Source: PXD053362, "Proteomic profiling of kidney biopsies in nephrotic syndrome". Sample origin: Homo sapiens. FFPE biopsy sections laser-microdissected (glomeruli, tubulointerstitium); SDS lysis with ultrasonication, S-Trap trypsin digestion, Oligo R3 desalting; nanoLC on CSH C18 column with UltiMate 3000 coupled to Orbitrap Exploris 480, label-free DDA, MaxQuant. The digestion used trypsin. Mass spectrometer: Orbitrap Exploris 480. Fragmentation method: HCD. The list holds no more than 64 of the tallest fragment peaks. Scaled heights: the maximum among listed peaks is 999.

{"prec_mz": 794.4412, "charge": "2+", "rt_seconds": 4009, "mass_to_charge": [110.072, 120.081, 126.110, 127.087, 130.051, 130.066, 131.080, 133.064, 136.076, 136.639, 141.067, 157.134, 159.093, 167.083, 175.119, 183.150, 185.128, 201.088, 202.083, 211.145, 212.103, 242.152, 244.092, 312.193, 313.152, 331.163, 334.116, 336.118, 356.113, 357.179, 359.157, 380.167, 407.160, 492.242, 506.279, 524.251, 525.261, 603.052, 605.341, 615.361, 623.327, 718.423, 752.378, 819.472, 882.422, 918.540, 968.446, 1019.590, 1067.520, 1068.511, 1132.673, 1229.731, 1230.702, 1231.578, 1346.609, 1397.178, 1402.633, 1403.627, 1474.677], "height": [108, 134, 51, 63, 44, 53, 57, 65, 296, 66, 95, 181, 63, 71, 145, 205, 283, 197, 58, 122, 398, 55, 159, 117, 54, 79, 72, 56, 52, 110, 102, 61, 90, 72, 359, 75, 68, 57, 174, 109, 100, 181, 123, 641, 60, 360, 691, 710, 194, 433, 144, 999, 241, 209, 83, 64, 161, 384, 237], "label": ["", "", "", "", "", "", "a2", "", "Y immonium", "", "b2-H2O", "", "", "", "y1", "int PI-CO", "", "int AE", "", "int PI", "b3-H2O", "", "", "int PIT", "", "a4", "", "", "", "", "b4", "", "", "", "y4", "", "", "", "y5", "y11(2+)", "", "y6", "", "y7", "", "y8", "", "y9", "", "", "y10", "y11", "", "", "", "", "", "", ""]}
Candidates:
- GTAEPITVTIVPAYR - 99%
Elemental formula: C72H118N18O22
Intensity explained: 51%
Backbone bonds with an ion: 9 of 14
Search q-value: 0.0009
Protein: 2'-5'-oligoadenylate synthase-like protein (OASL, Q15646)
Taxon: Homo sapiens
Precursor neutral mass: 1586.868 Da
Order not shown by the fragments: G1-E4, P12-Y14
Probable second peptide in the scan: IAGDYVSEEVWYR (2+, m/z 793.88): b2 (185.128), b3 (242.152), b4 (357.179), y4 (623.327), y5 (752.378), y7 (968.446), y8 (1067.520), y11 (1402.633)